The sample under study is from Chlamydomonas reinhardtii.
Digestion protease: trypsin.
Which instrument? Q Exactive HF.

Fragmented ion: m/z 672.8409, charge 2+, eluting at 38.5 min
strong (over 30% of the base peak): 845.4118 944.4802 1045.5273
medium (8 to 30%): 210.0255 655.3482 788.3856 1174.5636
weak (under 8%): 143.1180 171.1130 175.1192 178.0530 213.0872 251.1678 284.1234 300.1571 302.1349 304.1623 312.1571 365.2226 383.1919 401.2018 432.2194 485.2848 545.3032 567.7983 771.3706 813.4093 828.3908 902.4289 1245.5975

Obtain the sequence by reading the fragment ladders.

Precursor m/z 672.8409, charge 2+, neutral mass 1343.667 Da.

Series: y; read from: C-terminus; start: water plus a proton (19.018):
y1 175.1192: +156.1014 = R
y2 304.1623: +129.0431 = E
y3 432.2194: +128.0571 = Q
y4 545.3032: +113.0838 = L/I
y6 788.3856: +243.0824 = possibly D + Q, or E + N, or G + W (order not shown)
y7 845.4118: +57.0262 = G
y8 944.4802: +99.0684 = V
y9 1045.5273: +101.0471 = T
y10 1174.5636: +129.0363 = E
y11 1245.5975: +71.0339 = A
From the last y ion to the whole peptide (MH+): 99.08 = V

b ions, from the N-terminus, starting at a proton (1.007):
b2 171.1130: +170.1057 = possibly A + V, or G + L/I (order not shown)
b3 300.1571: +129.0441 = E
b4 401.2018: +101.0447 = T

The steps fix VAETVG<243.0824>LQER, where a mass stands for residues that they leave open. Each L may be isoleucine.

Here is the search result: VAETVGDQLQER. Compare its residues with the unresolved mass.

- DQ: calculated 243.086, observed 243.0824
The whole peptide comes to 1343.668 Da, against 1343.667 measured.

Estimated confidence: 0.99
Peak labels: y7 at 845.4118 | y9 at 1045.5273 | y8 at 944.4802 | y10 at 1174.5636 | y6 at 788.3856 | y5-H2O at 655.3482 | y11 at 1245.5975 | b4-H2O at 383.1919 | b2 at 171.1130 | y7-NH3 at 828.3908 | y1 at 175.1192 | y4 at 545.3032 | y3 at 432.2194 | b3 at 300.1571 | int. AET-H2O at 284.1234 | y6-NH3 at 771.3706 | b4 at 401.2018 | a2 at 143.1180 | int. AET at 302.1349 | y2 at 304.1623